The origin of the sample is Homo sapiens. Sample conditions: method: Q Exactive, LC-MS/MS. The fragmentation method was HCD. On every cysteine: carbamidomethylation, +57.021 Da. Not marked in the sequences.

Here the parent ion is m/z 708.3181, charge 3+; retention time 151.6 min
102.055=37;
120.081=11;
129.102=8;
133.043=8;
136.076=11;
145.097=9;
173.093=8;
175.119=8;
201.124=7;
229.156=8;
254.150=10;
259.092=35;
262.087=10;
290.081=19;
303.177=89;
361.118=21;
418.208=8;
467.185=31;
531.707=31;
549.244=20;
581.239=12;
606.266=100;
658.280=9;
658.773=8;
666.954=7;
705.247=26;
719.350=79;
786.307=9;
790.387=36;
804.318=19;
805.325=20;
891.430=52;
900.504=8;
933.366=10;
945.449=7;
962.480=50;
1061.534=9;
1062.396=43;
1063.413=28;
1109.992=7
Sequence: CEATGADVEEVATAIGMDQR (prob. 99%)
Modifications: only the fixed ones
Molecular formula: C84H139N25O35S2
Theoretical neutral mass: 2121.9307 Da
Mass error: +0.8 ppm
Cleavages seen: 15 of 19
Organism: Homo sapiens
Observed mass: 2121.932 Da
Fragment matches: 175.119 y1 | 303.177 y2 | 418.208 y3 | 549.244 y4 | 606.266 y5 | 719.350 y6 | 790.387 y7 | 891.430 y8 | 962.480 y9 | 1061.534 y10 | 290.081 b2 | 361.118 b3 | 705.247 b7 | 804.318 b8 | 933.366 b9 | 1062.396 b10 | 945.449 y9-17 | 786.307 b8-18 | 133.043 a1 | 262.087 a2 | 145.097 int AT-28 | 173.093 int AT | 259.092 int EE | 102.055 imm(E)